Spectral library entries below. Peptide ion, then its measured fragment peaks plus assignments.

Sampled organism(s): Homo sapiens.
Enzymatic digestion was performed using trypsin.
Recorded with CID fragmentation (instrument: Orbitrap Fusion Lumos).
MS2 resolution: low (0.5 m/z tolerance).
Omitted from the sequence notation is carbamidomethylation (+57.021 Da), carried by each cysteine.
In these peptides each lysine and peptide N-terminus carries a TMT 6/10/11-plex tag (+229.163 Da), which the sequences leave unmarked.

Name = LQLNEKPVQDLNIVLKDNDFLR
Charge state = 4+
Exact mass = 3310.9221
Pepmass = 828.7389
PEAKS
435.15 <23> = y(3)
436.19 <7> = y(3) 13C
471.24 <5> = b(2)
578.94 <7>
592.94 <39> = b(6)++
593.91 <9>
605.29 <6>
664.25 <20> = y(5)
665.28 <9> = y(5) 13C
672.41 <9>
674.96 <5> = y(9)++
690.94 <7> = b(8)++
733.27 <10>
755.03 <7> = b(9)++
756.07 <7>
789.02 <9>
790.22 <12>
795.79 <8>
797.39 <6>
798.70 <7>
799.92 <14>
803.80 <6>
807.78 <11>
810.25 <7>
811.44 <6>
812.65 <53> = b(10)++
813.51 <16>
817.16 <17>
817.92 <11>
818.63 <5>
820.11 <10>
844.76 <19>
845.45 <28> = y(12)++ or b(16)+++
846.39 <5>
856.06 <5>
866.29 <5>
877.14 <17>
883.72 <48> = b(17)+++
884.48 <9>
926.08 <14> = b(12)++
927.18 <13>
941.03 <8>
948.20 <6>
954.48 <10>
960.20 <100> = b(19)+++
961.14 <7>
982.53 <10> = b(13)++
984.61 <6>
990.71 <9>
996.13 <6>
1004.91 <5>
1009.10 <11> = b(20)+++
1028.43 <18>
1032.70 <10>
1037.63 <6>
1046.84 <37> = b(21)+++
1047.73 <18>
1052.51 <83>
1053.37 <56>
1054.02 <15>
1055.85 <8>
1062.87 <6>
1064.71 <19> = y(16)++
1065.50 <16>
P(correct): 99%

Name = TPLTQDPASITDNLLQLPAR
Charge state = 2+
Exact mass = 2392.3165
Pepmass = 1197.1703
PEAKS
456.21 <4> = y(4)
541.23 <5> = b(3)
555.15 <7>
577.07 <3>
584.22 <3> = y(5)
642.33 <6> = b(4)
770.35 <3> = b(5)
849.37 <3>
867.32 <4> = b(6)-H2O
885.38 <84> = b(6)
886.30 <31> = b(6) 13C
924.42 <37> = y(8)
925.49 <16> = y(8) 13C
926.48 <4>
1022.89 <4> = y(19)-H2O++
1031.76 <8>
1032.47 <12> = y(19)++
1039.46 <3> = y(9)
1040.48 <7>
1053.39 <5> = b(8)
1089.72 <8>
1090.56 <5>
1097.33 <9>
1098.35 <11>
1099.32 <5>
1122.36 <3>
1140.46 <11> = b(9) or y(10)
1141.45 <7>
1146.25 <4>
1147.13 <10>
1151.30 <5>
1161.77 <4>
1165.70 <6>
1174.77 <6>
1175.51 <10>
1179.41 <7>
1188.17 <10> = p-H2O++
1237.71 <12>
1238.44 <3>
1253.53 <7>
1254.53 <4>
1297.40 <3>
1298.41 <4>
1340.49 <5> = y(12)
1341.56 <3> = y(12) 13C
1411.53 <4> = y(13)
1412.64 <3> = y(13) 13C
1469.61 <20> = b(12)
1470.60 <13> = b(12) 13C
1490.87 <4>
1491.71 <4> = y(14)-NH3
1492.60 <3> = y(14)-NH3 13C
1508.68 <100> = y(14)
1509.66 <92> = y(14) 13C
1510.64 <19>
1597.72 <3>
1606.62 <3> = y(15)-NH3
1623.69 <9> = y(15)
1624.68 <6> = y(15) 13C
1751.83 <4> = y(16)
1752.80 <3> = y(16) 13C
1852.61 <5>
1853.72 <5>
1938.84 <3>
P(correct): 99%

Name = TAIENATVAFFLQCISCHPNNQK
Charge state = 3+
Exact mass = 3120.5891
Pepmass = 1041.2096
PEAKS
376.15 <4> = y(1)
456.77 <4>
506.39 <10>
515.28 <8> = b(3)
550.89 <11> = b(9)++
607.40 <5>
624.40 <6>
697.99 <6>
744.28 <4>
799.15 <4>
829.34 <45> = y(5) or b(6)
830.30 <25>
831.23 <4>
864.35 <4> = y(12)++
898.39 <4> = b(14)++
899.35 <5>
912.43 <5> = b(7)-H2O
930.41 <5> = b(7)
966.33 <6> = y(6)
967.33 <4> = y(6) 13C
993.15 <4>
999.22 <5>
1005.33 <5>
1009.10 <5>
1009.79 <6>
1011.45 <21> = y(14)++ or b(8)-H2O
1012.45 <7>
1014.96 <100>
1017.49 <6>
1019.53 <5>
1020.56 <13>
1021.41 <6>
1026.54 <8>
1029.48 <10> = b(8)
1030.51 <4> = b(8) 13C
1100.47 <10> = b(9)
1101.55 <15>
1102.40 <4>
1126.40 <5> = y(7)
1133.44 <10>
1146.67 <4>
1147.59 <13>
1213.38 <9> = y(8)
1214.37 <9>
1239.51 <3> = y(19)++
1247.49 <7> = b(10)
1248.49 <6> = b(10) 13C
1304.63 <7>
1325.78 <5>
1326.60 <5>
1327.58 <4>
1373.93 <7>
1374.70 <4>
1395.55 <6>
1396.59 <5>
1397.56 <4>
1447.15 <5>
1482.87 <8>
1483.71 <9>
1484.67 <8>
1486.52 <4> = y(10)
1487.58 <5>
1508.70 <5>
1636.68 <4>
P(correct): 99%